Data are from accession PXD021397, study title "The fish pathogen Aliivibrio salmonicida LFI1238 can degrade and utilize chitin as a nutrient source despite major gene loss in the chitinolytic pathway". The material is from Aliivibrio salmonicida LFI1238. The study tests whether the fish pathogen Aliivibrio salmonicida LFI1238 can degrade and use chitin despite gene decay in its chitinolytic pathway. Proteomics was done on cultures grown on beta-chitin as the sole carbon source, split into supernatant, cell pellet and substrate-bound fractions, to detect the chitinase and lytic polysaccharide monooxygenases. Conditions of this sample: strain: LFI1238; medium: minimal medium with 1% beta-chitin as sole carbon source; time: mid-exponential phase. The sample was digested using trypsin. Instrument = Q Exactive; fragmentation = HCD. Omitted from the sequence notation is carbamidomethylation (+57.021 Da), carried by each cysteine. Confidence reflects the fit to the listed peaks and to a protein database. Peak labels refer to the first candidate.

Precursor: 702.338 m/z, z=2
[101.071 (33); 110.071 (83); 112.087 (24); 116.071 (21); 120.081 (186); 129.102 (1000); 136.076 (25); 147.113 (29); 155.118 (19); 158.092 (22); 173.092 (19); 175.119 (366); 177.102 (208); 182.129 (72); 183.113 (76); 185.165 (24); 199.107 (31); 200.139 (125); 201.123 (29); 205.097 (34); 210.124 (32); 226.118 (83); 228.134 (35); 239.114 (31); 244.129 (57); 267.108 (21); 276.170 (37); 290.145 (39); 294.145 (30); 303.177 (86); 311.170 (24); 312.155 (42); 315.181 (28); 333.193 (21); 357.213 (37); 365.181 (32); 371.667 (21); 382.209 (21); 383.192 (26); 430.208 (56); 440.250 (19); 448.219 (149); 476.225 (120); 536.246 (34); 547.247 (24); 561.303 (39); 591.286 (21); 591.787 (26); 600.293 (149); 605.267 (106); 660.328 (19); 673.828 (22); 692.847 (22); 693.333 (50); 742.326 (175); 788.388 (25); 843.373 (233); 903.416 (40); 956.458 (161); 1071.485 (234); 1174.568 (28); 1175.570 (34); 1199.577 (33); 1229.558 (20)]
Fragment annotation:
mz,ion
175.119,y1
290.145,y2
476.225,y3
605.267,y4
742.326,y5
371.667,y5++
843.373,y6
956.458,y7
1071.485,y8
536.246,y8++
1199.577,y9
600.293,y9++
673.828,y10++
205.097,b2
333.193,b3
448.219,b4
561.303,b5
1229.558,b10
158.092,y1-NH3
591.286,y9-H2O++
315.181,b3-H2O
430.208,b4-H2O
177.102,a2
693.333,prec-H2O++
239.114,int TH
244.129,int KD
267.108,int HE
276.170,int FK
357.213,int KDL
110.071,imm(H)
112.087,imm(R-NH3)
120.081,imm(F)
591.787,y9-H2O++ isotope
Sequence: GFKDLTHEWDR
Confidence: firm, 99%
Could also be: none
Chemical formula: C63H90N18O19
Calculated monoisotopic mass: 1402.6630 Da
Share of listed intensity explained: 57%
Cleavages seen: 10 of 10
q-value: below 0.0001
Protein's organism: Aliivibrio salmonicida
Precursor neutral mass: 1402.661 Da